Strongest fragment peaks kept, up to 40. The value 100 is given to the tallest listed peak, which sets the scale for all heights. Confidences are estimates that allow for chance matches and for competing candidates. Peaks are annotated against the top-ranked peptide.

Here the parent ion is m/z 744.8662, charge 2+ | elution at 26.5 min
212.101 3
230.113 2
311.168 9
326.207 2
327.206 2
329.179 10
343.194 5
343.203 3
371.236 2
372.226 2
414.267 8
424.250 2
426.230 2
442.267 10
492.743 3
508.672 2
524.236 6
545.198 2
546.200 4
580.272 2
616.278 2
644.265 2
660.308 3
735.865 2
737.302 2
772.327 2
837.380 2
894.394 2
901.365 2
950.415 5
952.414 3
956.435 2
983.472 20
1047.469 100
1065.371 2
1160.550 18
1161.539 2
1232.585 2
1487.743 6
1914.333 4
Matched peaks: y8 at 950.415; y9 +P at 1047.469; y9++ at 524.236; y10 +L at 1160.550; b4 at 329.179; y9-CH4SO at 983.472; b4-H2O at 311.168; b5-H2O at 424.250; precursor-H2O++ at 735.865; internal-ASA-H2O at 212.101; internal-ASA at 230.113; internal-ASAL at 343.194; internal-PGM(ox)EN at 545.198; internal-PGM(ox)ENV at 644.265
Top candidate: VASALPGM(ox)ENVQEK, probability 0.60; or another sequence or form, probability 0.40
Neutral mass: 1487.718 Da

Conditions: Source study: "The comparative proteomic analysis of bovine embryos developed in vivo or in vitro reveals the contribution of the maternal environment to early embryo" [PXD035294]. Sample organism: Bos taurus. Sample details: material: pool of 4 embryos; time: 4-6 cell stage. Digestion: trypsin. Recorded on timsTOF.